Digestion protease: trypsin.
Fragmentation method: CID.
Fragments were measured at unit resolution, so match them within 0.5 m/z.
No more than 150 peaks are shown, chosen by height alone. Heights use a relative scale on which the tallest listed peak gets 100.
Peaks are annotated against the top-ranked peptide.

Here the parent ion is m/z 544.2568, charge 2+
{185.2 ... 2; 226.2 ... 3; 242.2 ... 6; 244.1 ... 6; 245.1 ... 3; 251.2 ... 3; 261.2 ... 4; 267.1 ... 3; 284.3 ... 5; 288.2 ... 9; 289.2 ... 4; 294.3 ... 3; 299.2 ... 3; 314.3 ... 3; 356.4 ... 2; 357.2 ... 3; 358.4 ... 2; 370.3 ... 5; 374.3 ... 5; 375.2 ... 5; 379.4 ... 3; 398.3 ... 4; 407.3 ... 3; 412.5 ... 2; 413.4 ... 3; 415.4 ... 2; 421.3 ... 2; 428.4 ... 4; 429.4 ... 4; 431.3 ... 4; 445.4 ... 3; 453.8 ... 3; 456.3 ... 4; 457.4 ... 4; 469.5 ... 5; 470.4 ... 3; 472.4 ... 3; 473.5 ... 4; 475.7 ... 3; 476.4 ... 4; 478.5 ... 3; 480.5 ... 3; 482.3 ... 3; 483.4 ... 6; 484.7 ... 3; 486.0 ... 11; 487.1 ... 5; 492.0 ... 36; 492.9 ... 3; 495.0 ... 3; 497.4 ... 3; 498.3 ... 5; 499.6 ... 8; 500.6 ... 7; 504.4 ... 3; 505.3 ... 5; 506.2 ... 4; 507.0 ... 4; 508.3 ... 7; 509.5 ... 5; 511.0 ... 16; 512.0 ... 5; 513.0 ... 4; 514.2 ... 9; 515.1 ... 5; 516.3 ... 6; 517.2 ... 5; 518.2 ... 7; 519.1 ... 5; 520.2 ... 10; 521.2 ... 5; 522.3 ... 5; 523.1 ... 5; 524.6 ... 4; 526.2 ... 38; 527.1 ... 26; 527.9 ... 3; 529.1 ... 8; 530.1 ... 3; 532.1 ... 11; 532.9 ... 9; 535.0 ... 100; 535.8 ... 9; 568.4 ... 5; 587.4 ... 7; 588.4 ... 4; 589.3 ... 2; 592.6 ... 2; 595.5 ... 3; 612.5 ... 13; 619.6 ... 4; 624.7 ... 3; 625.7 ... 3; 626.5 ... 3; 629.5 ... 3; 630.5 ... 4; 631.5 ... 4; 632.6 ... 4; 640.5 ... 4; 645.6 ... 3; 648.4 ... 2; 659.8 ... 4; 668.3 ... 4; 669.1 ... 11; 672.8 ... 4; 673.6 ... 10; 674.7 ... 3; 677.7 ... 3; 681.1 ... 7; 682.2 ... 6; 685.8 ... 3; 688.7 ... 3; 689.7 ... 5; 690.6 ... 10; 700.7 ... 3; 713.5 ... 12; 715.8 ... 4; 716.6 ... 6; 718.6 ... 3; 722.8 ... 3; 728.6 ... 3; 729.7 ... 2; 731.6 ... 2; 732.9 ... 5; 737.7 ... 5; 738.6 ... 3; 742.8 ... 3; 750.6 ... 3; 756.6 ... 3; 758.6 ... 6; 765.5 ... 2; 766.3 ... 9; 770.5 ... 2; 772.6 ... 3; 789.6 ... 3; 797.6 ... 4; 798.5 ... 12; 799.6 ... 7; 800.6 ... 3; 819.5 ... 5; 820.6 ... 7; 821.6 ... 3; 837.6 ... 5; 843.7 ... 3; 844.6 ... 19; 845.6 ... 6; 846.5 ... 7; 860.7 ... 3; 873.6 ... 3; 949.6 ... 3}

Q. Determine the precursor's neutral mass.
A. 1086.499 Da, obtained as 2 × (m/z − 1.00728).

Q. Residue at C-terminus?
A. The residue is arginine (R).

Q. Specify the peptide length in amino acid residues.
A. Peptide length = 9 residues.

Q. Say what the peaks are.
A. y1+ +R(+10) = 185.2, y2+ +N = 299.2, y3+ +A = 370.3, y5+ +EL = 612.5, y6+ +T = 713.5, y7+ +M = 844.6, b3+ +NEM = 375.2, parent-H2O++ = 535.0, y7+ M+1 = 845.6

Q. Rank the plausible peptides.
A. NEMTELANR(+10) (firm, 98%)

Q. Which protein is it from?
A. Phosphoenolpyruvate-protein phosphotransferase (ptsI, P51183), residues 545 to 553; the same sequence is also encoded elsewhere (other genes: 2).

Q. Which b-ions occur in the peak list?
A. b3.

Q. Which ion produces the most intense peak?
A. The ion observed at m/z 535.0 is parent-H2O++. It represents the whole peptide after loss of water.

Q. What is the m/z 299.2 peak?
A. The m/z 299.2 peak is y2+, meaning the last 2 residues (NR), charge 1+.